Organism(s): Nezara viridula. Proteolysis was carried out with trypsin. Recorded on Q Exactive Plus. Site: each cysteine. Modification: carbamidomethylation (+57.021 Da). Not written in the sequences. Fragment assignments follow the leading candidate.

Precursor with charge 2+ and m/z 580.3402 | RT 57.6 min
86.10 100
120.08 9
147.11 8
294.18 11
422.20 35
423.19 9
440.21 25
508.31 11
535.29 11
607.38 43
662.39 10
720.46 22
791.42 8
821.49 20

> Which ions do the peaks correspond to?
y1 +K = 147.11, y2 +F = 294.18, y4 +TL = 508.31, y5 +V = 607.38, y6 +I = 720.46, b4 = 440.21, b4-H2O = 422.20, b5-H2O = 535.29, Imm-L/I = 86.10, Imm-F = 120.08

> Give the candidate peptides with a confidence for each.
[-17.0265]-QNLTIVTLFK (99%)

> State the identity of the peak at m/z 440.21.
The peak at m/z 440.21 comes from b4, that is, the first 4 residues (QNLT), charge 1+.

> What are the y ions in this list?
y1, y2, y4, y5 and y6.

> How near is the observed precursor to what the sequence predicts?
The mass error is +0.9 ppm, as the calculated m/z is 580.3397.

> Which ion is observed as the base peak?
m/z 86.10 is identified as Imm-L/I, representing the immonium ion of leucine or isoleucine.